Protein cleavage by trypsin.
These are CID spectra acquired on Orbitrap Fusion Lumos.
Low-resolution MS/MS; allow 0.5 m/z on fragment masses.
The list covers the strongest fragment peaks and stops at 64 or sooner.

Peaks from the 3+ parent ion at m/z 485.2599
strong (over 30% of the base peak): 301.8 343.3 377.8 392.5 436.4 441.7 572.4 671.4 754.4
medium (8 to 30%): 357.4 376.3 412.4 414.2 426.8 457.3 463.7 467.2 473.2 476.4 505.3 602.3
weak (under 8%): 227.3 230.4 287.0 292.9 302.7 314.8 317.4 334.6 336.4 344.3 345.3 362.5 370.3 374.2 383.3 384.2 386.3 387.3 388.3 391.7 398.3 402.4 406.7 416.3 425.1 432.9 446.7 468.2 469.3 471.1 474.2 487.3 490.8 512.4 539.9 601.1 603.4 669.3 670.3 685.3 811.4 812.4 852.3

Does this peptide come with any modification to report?
Yes, the peptide carries a TMT 6/10/11-plex tag on the N-terminus, phosphorylation on T5 and a TMT 6/10/11-plex tag on K8.

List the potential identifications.
1. (+229.16)-NEVVT(+79.97)PEK(+229.16) (99%)

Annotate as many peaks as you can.
* 301.8 = y3²⁺
* 343.3 = y4-H3PO4²⁺
* 376.3 = y1
* 377.8 = b5-H3PO4²⁺
* 392.5 = y4²⁺
* 441.7 = y5²⁺
* 473.2 = b2
* 474.2 = b2 13C
* 487.3 = y2-H2O
* 505.3 = y2
* 572.4 = b3
* 602.3 = y3
* 603.4 = y3 13C
* 671.4 = b4
* 754.4 = b5-H3PO4